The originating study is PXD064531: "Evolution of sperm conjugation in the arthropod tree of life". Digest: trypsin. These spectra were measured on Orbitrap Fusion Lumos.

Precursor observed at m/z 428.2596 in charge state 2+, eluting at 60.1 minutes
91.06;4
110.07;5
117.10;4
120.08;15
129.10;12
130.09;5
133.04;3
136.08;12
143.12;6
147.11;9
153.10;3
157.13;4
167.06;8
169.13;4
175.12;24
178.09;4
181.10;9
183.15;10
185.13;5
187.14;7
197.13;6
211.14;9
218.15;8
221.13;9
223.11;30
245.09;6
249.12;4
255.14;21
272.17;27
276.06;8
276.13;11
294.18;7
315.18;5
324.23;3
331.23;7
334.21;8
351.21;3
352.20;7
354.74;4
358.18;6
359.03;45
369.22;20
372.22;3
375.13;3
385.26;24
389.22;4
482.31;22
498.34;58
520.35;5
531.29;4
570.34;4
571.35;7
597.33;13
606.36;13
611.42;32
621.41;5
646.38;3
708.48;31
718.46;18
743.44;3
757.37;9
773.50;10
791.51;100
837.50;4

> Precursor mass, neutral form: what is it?
In daltons, 854.505, from (m/z − 1.00728) × 2.

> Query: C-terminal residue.
The residue is arginine (R).

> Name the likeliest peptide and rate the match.
  M(+15.99)PLIIPR | near certain, 99%

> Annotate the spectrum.
175.12,y1
181.10,b2-CH4SO
245.09,b2
255.14,y2-NH3
272.17,y2
294.18,b3-CH4SO
324.23,int. PLI
354.74,y6++
358.18,b3
385.26,y3
498.34,y4
520.35,b5-CH4SO
611.42,y5
708.48,y6

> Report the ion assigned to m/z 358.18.
The signal at m/z 358.18 corresponds to b3, namely the first 3 residues (MPL), charge 1+.

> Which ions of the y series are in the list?
y1, y2, y3, y4, y5 and y6.